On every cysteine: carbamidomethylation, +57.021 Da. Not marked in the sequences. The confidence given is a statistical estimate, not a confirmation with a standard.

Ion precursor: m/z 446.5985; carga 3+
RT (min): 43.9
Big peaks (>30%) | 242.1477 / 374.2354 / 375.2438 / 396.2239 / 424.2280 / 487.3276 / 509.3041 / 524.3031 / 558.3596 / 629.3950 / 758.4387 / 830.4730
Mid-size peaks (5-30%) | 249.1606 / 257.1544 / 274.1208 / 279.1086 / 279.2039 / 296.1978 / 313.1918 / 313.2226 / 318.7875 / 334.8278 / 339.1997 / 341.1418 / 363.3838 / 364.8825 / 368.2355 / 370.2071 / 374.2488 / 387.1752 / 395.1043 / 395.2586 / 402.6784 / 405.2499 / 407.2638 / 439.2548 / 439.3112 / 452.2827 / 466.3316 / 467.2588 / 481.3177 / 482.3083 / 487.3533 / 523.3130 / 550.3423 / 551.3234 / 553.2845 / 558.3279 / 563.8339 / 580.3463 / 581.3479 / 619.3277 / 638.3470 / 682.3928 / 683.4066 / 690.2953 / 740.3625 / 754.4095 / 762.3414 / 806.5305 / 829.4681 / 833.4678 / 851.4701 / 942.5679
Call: GGAPLLAEAAIGAVK
Estimated probability: 0.99
Other candidates: none found
Chemical formula: C60H104N16O18 | Monoisotopic mass: 1336.7715 Da | Precursor error: +1.7 ppm | Explained intensity: 42% | Backbone bonds with an ion: 7 of 14 | Protein: hydroxymethylpyrimidine kinase (CCNA_03331, A0A0H3CC24)
Peak assignments: y5 = 487.3276, y6 = 558.3596, y8 = 758.4387, y7 = 629.3950, y4 = 374.2354, int(PLLAE) = 524.3031, b5 = 396.2239, b6 = 509.3041, int(AIG) = 242.1477, y10 = 942.5679, b7 = 580.3463, int(GAPL) = 339.1997, b10 = 851.4701, b10-H2O = 833.4678, y9 = 829.4681

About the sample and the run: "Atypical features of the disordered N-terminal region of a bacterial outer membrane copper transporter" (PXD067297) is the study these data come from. The sample originates from Caulobacter vibrioides NA1000. Recorded for this sample: strain: NA1000; medium: PYE. Cleavage enzyme: trypsin. What were the spectra measured on? timsTOF Pro.